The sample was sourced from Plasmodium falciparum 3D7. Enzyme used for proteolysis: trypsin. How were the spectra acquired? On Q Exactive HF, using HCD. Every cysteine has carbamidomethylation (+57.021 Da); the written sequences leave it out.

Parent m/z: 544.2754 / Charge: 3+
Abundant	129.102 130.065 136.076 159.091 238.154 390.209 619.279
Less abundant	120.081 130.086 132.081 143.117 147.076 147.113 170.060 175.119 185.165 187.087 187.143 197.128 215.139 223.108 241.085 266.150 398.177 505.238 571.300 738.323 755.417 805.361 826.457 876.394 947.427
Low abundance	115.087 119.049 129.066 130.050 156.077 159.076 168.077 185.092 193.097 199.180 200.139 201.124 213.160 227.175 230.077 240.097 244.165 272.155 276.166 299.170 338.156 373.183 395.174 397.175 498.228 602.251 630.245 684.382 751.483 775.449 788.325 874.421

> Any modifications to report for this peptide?
No, none.

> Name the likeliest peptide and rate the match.
KQQWLAAWNDNTR - 99%

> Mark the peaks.
y1 at 175.119, y2 at 276.166, y3 at 390.209, y4 at 505.238, y5 at 619.279, y6 at 805.361, y7 at 876.394, y8 at 947.427, b4 at 571.300, b5 at 684.382, b6 at 755.417, b7 at 826.457, y3-NH3 at 373.183, y5-NH3 at 602.251, y6-NH3 at 788.325, b2-H2O^2 at 120.081, immonium W at 159.091

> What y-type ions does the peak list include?
y1, y2, y3, y4, y5, y6, y7 and y8.

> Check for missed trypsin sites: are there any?
It contains 1, located after K1.